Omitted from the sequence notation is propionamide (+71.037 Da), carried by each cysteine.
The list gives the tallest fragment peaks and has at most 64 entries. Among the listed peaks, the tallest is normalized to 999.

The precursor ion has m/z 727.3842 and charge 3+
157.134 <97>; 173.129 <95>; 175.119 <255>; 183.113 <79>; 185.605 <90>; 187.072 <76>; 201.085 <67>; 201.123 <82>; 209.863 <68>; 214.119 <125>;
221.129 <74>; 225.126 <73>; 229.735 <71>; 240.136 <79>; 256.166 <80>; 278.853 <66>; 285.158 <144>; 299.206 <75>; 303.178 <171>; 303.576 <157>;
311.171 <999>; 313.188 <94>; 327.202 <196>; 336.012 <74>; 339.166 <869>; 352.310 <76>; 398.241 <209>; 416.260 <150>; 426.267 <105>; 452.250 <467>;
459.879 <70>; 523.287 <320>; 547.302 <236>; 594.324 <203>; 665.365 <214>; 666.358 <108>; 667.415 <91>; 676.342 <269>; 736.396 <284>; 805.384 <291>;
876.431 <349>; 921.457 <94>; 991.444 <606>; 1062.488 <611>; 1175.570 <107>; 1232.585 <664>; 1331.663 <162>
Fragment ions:
175.119 y1
303.178 y2
416.260 y3
547.302 y4
676.342 y5
805.384 y6
876.431 y7
991.444 y8
1062.488 y9
1175.570 y10
1232.585 y11
1331.663 y12
339.166 b4
452.250 b5
523.287 b6
594.324 b7
665.365 b8
736.396 b9
311.171 a4
187.072 int(AD)
201.085 int(AE)
214.119 int(AAA)
256.166 int(LAA)
285.158 int(AAAA)
327.202 int(LAAA)
Putative peptide: (pyro)-QAGVLAAAALVGLADAEEMLQR, 99%
Monoisotopic mass: 2179.1307 Da
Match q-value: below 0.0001
Protein: Threonine aldolase 1 (THA1, F1MVX8)
Measured neutral mass: 2179.131 Da
Residues whose order the peaks leave open: Q1-V4

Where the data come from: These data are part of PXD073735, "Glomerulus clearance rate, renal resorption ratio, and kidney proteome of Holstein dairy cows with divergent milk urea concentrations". Species of origin: Bos taurus. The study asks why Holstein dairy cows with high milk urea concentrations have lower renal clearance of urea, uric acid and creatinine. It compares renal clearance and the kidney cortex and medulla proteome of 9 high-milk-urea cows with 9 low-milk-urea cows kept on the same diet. The sample: strain: German Holstein; material: kidney cortex and medulla; medium: total mixed ration, 15% crude protein. Proteolytic enzyme: trypsin. The mass spectrometer used for acquisition was Q Exactive HF.